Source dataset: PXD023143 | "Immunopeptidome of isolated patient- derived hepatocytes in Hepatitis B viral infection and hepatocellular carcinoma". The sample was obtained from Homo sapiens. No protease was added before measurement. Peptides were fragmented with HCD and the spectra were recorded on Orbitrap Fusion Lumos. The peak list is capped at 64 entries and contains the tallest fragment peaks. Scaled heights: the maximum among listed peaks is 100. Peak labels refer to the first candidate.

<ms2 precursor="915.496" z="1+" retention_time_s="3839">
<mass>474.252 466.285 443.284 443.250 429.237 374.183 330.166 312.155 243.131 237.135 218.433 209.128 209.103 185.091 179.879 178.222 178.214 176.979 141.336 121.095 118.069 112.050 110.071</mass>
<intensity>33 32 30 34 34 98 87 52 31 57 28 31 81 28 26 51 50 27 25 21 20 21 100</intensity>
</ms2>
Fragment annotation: 374.18 y3, 243.13 b2, 330.17 b3, 443.25 b4, 429.24 int(ESIV), 110.07 imm H
Proposed peptide: IESIVHAF - 98%
Mods: none; Elemental formula: C43H66N10O12; Share of listed intensity explained: 39%; Bonds covered: 4 of 7; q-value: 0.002; Source protein: Peroxisomal membrane protein PEX13 (PEX13, Q92968); Organism: Homo sapiens; Neutral mass: 914.489 Da; Order not fixed by the main ion series: I1-E2, H6-F8